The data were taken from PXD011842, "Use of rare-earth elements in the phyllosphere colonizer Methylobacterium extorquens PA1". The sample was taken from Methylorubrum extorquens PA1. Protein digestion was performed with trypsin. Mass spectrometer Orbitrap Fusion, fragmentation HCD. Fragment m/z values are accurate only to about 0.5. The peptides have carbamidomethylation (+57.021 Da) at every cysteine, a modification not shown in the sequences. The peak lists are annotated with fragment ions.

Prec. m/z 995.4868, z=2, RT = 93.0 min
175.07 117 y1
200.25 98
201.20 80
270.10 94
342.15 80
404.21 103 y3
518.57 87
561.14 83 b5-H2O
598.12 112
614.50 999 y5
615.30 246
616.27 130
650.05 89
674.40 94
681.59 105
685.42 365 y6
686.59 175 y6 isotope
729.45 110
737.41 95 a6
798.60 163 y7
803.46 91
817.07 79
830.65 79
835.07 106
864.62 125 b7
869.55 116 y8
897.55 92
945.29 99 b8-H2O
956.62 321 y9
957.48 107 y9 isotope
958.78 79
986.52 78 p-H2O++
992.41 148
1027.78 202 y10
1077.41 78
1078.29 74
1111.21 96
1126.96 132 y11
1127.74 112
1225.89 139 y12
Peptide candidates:
* SCEDSWVVASALAPLTQR: confident, 99%
Chemical formula: C85H136N24O29S
Monoisotopic mass: 1988.9626 Da
Mass error: -1.8 ppm
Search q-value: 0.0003
Taxon: Methylorubrum extorquens
Order not shown by the fragments: S1-W6, P14-L15, T16-Q17